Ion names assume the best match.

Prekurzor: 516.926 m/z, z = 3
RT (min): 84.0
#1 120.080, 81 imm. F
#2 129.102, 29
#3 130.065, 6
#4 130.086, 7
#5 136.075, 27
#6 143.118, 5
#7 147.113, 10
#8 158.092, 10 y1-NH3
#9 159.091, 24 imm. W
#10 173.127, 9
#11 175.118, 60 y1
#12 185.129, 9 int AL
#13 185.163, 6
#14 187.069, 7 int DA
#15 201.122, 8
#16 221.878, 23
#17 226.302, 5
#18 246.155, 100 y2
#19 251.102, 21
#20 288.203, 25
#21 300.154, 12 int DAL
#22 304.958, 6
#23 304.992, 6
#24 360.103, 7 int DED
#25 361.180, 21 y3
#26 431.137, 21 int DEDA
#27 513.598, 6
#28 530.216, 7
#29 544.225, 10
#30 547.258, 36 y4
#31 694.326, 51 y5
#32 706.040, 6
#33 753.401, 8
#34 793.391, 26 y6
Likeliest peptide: VDEDALLVFWDAR, probability 99%
Modified residues: none; Theoretical neutral mass: 1547.7620 Da; Intensity explained: 67%; Bonds covered: 6 of 12; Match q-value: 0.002; From protein: WD repeat-containing protein 89 (Wdr89, Q9D0R9); Residues: 137-149

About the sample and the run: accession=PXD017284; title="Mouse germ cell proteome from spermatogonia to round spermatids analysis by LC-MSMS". The material is from Mus musculus. Recorded for this sample: material: male germ cells; fraction: fraction 1. Digested with trypsin. The peptide ions were fragmented by HCD; the mass spectrometer was Q Exactive HF.